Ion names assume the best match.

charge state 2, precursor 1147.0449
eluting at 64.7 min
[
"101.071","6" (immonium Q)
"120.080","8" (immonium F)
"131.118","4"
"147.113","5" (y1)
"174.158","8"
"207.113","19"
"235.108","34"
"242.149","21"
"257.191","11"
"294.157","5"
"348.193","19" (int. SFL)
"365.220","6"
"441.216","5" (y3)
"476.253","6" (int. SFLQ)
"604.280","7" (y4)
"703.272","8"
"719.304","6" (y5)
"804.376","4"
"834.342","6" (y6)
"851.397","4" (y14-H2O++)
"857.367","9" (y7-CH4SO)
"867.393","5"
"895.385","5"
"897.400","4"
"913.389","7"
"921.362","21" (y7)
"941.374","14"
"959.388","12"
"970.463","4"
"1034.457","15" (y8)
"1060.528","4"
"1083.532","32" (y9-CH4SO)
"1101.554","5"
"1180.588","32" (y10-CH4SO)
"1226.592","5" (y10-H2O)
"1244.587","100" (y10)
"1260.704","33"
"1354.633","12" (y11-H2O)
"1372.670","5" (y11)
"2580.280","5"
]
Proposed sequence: GDWSKSFLQPLLSDDYFM[Oxidation]K, 99%
Mods: oxidation on M18
Molecular formula: C106H153N23O32S
Theoretical neutral mass: 2292.0773 Da
Error: -0.9 ppm
Intensity explained: 58%
Cleavages seen: 9 of 18
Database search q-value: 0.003
Cleavage: one end was not made by the enzyme
Stretches of unproven order: G1-L8, P10-L11, F17-M18

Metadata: Digested with trypsin.